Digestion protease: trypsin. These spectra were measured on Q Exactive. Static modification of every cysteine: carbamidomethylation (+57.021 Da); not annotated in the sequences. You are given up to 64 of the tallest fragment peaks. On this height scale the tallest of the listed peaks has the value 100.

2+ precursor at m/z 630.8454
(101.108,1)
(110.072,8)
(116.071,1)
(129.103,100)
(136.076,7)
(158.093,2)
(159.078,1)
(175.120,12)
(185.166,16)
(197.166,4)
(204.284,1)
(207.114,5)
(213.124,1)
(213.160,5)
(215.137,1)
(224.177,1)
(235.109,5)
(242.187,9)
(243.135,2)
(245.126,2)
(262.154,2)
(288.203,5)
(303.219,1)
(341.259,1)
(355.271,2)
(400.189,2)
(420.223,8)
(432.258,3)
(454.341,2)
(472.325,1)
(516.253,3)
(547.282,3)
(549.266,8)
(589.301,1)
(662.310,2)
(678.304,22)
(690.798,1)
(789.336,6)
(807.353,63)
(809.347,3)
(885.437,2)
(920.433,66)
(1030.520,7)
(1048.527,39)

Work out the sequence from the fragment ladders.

The precursor ion at m/z 630.8454 carries charge 2+, so its neutral mass is 1259.676 Da.

y ladder, read from the C-terminal end, beginning with water plus a proton (19.018):
y1 175.120: +156.102 = R
y2 262.154: +87.034 = S
y4 420.223: +158.069 = a mass that would fit A + S, or G + T
y5 549.266: +129.043 = E
y6 678.304: +129.038 = E
y7 807.353: +129.049 = E
y8 920.433: +113.080 = L/I
y9 1048.527: +128.094 = K
Step from the last y ion to MH+: 212.16 = a mass that would fit L/I + V

Stepping through the b ions from the N-terminus, beginning from a proton (1.007):
b2 213.160: +212.153 = a mass that would fit L/I + V
b3 341.259: +128.099 = K
b4 454.341: +113.082 = L/I

The steps fix {212.153}KLEEE{158.069}SR, where a mass stands for residues that they leave open. L = Leu or Ile.

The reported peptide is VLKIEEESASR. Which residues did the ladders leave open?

212.153 Da is VL, whose residues add up to 212.152.
158.069 Da is SA, whose residues add up to 158.069.
Its calculated mass is 1259.672 Da, and the precursor gives 1259.676.

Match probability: 0.99
Assignments: 920.433 -> y8+, 807.353 -> y7+, 1048.527 -> y9+, 678.304 -> y6+, 185.166 -> a2+, 175.120 -> y1+, 242.187 -> LK internal, 549.266 -> y5+, 420.223 -> y4+, 1030.520 -> y9-H2O+, 789.336 -> y7-H2O+, 213.160 -> b2+, 516.253 -> y9-NH3++, 454.341 -> b4+, 158.093 -> y1-NH3+, 243.135 -> IE internal, 355.271 -> LKI internal, 262.154 -> y2+, 245.126 -> y2-NH3+, 101.108 -> immonium K, 341.259 -> b3+, 159.078 -> SA internal